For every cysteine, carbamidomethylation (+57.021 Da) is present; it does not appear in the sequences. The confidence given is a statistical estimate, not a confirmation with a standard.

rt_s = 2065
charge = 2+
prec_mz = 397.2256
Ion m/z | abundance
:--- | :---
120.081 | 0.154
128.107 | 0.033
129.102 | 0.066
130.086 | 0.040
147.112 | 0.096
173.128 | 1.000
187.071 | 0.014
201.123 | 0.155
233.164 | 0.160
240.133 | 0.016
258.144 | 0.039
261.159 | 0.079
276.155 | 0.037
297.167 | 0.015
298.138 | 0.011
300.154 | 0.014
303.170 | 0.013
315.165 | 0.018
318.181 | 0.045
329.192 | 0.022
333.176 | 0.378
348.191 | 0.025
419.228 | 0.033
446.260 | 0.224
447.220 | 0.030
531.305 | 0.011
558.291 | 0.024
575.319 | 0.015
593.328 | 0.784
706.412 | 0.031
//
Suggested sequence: SLFIGEK
ID confidence: 75%
Alternative assignments: SLFLGQ[Deamidated]K, 10%
The fragments do not clearly separate these candidates.
Precursor neutral mass: 792.437 Da
Peak annotations (best match):
147.112,y1
276.155,y2
333.176,y3
446.260,y4
593.328,y5
297.167,y5(2+)
706.412,y6
201.123,b2
348.191,b3
129.102,y1-H2O
130.086,y1-NH3
258.144,y2-H2O
315.165,y3-H2O
575.319,y5-H2O
173.128,a2
187.071,int GE
233.164,int LF-CO
261.159,int LF
300.154,int IGE
318.181,int FIG
447.220,int FIGE
120.081,imm. F

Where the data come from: Species: Homo sapiens. The proteins were cleaved with trypsin. Fragmentation type: HCD.